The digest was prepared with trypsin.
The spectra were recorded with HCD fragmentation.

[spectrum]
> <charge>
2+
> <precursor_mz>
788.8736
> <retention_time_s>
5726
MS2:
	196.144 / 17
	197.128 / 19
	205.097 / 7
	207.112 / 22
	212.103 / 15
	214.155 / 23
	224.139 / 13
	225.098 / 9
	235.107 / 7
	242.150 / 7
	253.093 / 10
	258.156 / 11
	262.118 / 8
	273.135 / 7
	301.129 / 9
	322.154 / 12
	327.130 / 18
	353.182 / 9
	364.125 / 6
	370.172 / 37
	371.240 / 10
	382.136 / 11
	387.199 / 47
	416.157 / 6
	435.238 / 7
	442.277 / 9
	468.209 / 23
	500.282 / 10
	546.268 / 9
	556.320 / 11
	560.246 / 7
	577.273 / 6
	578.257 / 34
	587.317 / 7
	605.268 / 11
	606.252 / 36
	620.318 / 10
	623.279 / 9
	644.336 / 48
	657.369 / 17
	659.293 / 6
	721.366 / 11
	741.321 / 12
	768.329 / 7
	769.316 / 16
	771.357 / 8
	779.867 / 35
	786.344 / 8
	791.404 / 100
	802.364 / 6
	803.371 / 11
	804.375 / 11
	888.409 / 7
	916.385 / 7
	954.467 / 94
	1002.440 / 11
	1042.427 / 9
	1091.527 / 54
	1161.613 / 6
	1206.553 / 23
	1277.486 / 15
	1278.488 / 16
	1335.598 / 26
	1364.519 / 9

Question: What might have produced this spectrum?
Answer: QLEDHYFGSIPDR (99%)

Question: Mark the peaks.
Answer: y7 (791.404); y8 (954.467); y9 (1091.527); y6 (644.336); y3 (387.199); y3-NH3 (370.172); b5-NH3 (606.252); prec-H2O++ (779.867); y11 (1335.598); b4-H2O (468.209); y10 (1206.553); a2 (214.155); b6-NH3 (769.316); b2-H2O (224.139); b5-H2O (605.268); internal EDH (382.136); y4 (500.282); internal DH (253.093); y9++ (546.268); b5 (623.279); internal HY (301.129); b3-H2O (353.182); internal DH-CO (225.098); b6 (786.344); b6-H2O (768.329); internal FG (205.097); internal HY-CO (273.135); y5 (587.317); b2 (242.150); b7-NH3 (916.385); internal EDH-H2O (364.125); internal DHY (416.157); y11-H2O++ (659.293)